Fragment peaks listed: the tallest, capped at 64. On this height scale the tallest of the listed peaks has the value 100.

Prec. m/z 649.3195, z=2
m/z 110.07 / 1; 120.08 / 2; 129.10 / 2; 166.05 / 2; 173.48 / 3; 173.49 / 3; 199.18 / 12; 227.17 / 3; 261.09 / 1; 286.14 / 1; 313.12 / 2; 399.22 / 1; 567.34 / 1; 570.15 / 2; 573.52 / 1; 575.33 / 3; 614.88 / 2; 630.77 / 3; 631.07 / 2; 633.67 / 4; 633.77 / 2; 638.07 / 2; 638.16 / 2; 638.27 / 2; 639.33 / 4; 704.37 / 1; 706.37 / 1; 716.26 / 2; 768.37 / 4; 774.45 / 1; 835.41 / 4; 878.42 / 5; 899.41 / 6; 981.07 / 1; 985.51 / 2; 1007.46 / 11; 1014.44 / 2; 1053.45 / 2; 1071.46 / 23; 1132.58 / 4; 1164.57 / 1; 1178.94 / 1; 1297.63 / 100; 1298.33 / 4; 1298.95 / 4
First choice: LLGDMEGRLFM(+15.99)
Posterior probability: 0.99
Chemical formula: C56H92N14O17S2
Monoisotopic mass: 1296.6206 Da
Explained intensity: 78%
Cleavages seen: 7 of 10
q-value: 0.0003
Residues the ladder does not order: G7-L9
Assignments: 120.08 F immonium | 166.05 y1 | 199.18 a2 | 227.17 b2 | 286.14 int LGD | 313.12 y2 | 399.22 b4 | 575.33 y5-CH4SO | 639.33 y5 | 704.37 y6-CH4SO | 768.37 y6 | 835.41 y7-CH4SO | 899.41 y7 | 985.51 b9 | 1007.46 y9-CH4SO | 1014.44 y8 | 1053.45 y9-H2O | 1071.46 y9 | 1132.58 b10 | 1297.63 precursor

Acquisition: The sample was prepared from Homo sapiens. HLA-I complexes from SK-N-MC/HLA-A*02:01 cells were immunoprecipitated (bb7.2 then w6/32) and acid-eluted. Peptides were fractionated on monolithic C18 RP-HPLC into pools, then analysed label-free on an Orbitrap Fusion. The peptides were analyzed without enzymatic digestion. The peptides were measured on Orbitrap Fusion.